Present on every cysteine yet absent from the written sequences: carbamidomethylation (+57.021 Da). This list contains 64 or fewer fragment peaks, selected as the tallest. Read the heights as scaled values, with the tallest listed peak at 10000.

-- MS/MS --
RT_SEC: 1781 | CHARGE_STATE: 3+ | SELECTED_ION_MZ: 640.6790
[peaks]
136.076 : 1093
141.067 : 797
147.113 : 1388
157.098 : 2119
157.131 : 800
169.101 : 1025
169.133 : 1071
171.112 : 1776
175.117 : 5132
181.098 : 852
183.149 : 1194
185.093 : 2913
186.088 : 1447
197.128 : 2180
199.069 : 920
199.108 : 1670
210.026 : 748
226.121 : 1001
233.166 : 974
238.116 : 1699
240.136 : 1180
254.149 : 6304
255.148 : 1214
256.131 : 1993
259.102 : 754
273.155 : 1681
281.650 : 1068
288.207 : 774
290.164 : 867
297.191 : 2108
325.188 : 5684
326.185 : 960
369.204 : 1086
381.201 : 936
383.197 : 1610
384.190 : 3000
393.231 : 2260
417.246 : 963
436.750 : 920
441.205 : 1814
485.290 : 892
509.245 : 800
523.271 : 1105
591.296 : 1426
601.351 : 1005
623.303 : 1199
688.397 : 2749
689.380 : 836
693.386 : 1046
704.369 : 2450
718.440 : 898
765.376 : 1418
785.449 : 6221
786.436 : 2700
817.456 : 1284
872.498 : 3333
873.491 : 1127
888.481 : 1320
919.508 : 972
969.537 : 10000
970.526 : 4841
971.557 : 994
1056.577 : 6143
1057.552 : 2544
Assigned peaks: 157.098 int(GV), 169.133 a(2), 171.112 int(PT-CO), 175.117 y(1), 181.098 int(PT-H2O), 185.093 int(SP), 186.088 int(GQ), 197.128 b(2), 199.108 int(PT), 226.121 int(GAP), 254.149 b(3), 256.131 int(PTG), 297.191 a(4), 325.188 b(4), 384.190 int(PTGQ), 393.231 y(7)^2+, 417.246 y(3), 436.750 y(8)^2+, 688.397 y(6), 765.376 b(9), 785.449 y(7), 872.498 y(8), 969.537 y(9), 1056.577 y(10)
Plausible peptides:
1. (+26.02)-LGGAPTGQGVSPSPSAILER (confidence 90%)
Modified residues: an acetaldehyde adduct on the N-terminus; Calculated monoisotopic mass: 1919.0112 Da; Precursor mass error: +2.0 ppm; Matched intensity: 58%; Cleavages seen: 11 of 19; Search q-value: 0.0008; Source protein: SRC kinase signaling inhibitor 1 (Srcin1, Q9QWI6); Species: Mus musculus; Precursor neutral mass: 1919.015 Da

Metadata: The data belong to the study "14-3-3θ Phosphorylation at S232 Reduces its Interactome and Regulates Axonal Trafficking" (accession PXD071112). Source species: Mus musculus. Recorded for this sample: material: cerebral cortex; genotype: 14-3-3θ S232A knock-in; sex: male; time: 3 months of age; extract: anti-14-3-3θ immunoprecipitation. Cleaved with trypsin. These are HCD spectra acquired on LTQ Orbitrap Velos.